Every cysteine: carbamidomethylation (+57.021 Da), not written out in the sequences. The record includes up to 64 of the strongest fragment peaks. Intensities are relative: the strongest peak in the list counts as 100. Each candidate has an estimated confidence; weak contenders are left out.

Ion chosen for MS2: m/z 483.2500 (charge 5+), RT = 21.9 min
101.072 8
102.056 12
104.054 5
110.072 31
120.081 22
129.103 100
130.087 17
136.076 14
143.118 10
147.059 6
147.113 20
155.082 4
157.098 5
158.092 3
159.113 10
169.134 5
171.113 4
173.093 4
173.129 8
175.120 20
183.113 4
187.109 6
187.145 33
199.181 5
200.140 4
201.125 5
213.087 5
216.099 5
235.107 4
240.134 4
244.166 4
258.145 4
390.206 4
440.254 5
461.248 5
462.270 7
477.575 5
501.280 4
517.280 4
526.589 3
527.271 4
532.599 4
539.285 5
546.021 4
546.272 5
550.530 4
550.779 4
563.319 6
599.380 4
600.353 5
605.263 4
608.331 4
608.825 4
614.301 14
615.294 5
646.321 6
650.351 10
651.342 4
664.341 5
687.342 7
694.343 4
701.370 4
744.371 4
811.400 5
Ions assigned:
| m/z | ion |
|---|---|
| 147.113 | y1 |
| 664.341 | y5 |
| 811.400 | y6 |
| 129.103 | y1-18 |
| 130.087 | y1-17 |
| 517.280 | y4-18 |
| 646.321 | y5-18 |
| 461.248 | y7-18(2+) |
| 187.145 | a2 |
| 102.056 | imm(E) |
| 104.054 | imm(M) |
| 120.081 | imm(F) |
Peptide call: TLNEEKRKEEESKFEEMKK
Estimated confidence: low, 60%
Not ruled out: something unlisted [low, 40%]
Measured neutral mass: 2411.214 Da

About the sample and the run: Sample source (organism): Homo sapiens. The peptides come from proteins digested with trypsin. Spectra were acquired by HCD fragmentation.